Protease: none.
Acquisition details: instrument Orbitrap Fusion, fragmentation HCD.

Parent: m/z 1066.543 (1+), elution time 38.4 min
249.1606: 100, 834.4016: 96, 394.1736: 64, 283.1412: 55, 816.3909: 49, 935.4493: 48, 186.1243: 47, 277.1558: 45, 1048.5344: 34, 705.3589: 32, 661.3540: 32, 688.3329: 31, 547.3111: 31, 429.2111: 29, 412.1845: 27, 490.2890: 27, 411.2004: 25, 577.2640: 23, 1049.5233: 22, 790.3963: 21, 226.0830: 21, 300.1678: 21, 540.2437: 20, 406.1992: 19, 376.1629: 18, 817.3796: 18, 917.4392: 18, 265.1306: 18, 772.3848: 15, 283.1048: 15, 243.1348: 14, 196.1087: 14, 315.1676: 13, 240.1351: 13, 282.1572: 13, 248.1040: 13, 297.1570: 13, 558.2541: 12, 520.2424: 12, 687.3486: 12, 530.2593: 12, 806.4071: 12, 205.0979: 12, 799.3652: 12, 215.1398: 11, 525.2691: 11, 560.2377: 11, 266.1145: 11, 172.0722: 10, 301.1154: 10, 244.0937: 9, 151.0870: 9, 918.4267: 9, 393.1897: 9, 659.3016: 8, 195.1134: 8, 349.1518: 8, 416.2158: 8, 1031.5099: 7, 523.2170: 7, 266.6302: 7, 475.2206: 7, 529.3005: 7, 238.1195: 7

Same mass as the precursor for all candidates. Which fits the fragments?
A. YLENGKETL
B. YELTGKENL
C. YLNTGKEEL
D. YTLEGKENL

A (YLENGKETL).

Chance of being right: 99%
Labelled peaks: 490.2890 y4, 547.3111 y5, 661.3540 y6, 790.3963 y7, 277.1558 b2, 406.1992 b3, 520.2424 b4, 577.2640 b5, 705.3589 b6, 834.4016 b7, 935.4493 b8, 215.1398 y2-H2O, 529.3005 y5-H2O, 772.3848 y7-H2O, 560.2377 b5-NH3, 687.3486 b6-H2O, 688.3329 b6-NH3, 816.3909 b7-H2O, 817.3796 b7-NH3, 917.4392 b8-H2O, 918.4267 b8-NH3, 249.1606 a2, 806.4071 a7, 1048.5344 p-H2O, 1049.5233 p-NH3, 172.0722 NG internal, 186.1243 GK internal, 226.0830 EN-H2O internal, 243.1348 LE internal, 244.0937 EN internal, 283.1048 ENG-H2O internal, 297.1570 GKE-H2O internal, 300.1678 NGK internal, 301.1154 ENG internal, 315.1676 GKE internal, 416.2158 GKET internal, 429.2111 ENGK internal